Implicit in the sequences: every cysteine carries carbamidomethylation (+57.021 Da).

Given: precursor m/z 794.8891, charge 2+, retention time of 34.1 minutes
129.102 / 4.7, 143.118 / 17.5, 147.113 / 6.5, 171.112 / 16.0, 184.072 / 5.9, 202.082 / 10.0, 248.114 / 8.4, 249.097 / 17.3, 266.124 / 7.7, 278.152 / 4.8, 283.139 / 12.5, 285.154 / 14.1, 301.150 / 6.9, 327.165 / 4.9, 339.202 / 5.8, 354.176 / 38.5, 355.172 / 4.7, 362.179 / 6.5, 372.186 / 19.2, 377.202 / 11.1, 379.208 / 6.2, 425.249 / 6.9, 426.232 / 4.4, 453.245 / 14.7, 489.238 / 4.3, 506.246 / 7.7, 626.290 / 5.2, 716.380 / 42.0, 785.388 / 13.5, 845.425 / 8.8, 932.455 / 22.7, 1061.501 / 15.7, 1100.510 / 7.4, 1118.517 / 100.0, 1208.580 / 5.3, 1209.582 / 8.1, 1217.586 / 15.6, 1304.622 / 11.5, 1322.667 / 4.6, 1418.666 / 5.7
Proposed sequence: AVNSVGESEPLETEK
Conf.: very strong, 99%
Close rivals: none close
Mods: none | Calculated mass: 1587.7628 Da | Intensity explained: 78% | Bond coverage: 11 of 14 | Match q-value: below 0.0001 | Measured neutral mass: 1587.764 Da
Fragment annotation: 147.113 is y1, 377.202 is y3, 506.246 is y4, 716.380 is y6, 845.425 is y7, 932.455 is y8, 1061.501 is y9, 1118.517 is y10, 1217.586 is y11, 1304.622 is y12, 1418.666 is y13, 171.112 is b2, 285.154 is b3, 372.186 is b4, 129.102 is y1-H2O, 1100.510 is y10-H2O, 354.176 is b4-H2O, 453.245 is b5-H2O, 143.118 is a2, 184.072 is internal-NS-H2O, 202.082 is internal-NS, 283.139 is internal-VNS-H2O, 301.150 is internal-VNS

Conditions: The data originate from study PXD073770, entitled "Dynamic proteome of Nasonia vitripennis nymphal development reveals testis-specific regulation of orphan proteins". Sample source (organism): Nasonia vitripennis. The digest was prepared with trypsin. The peptides were measured on Q Exactive HF.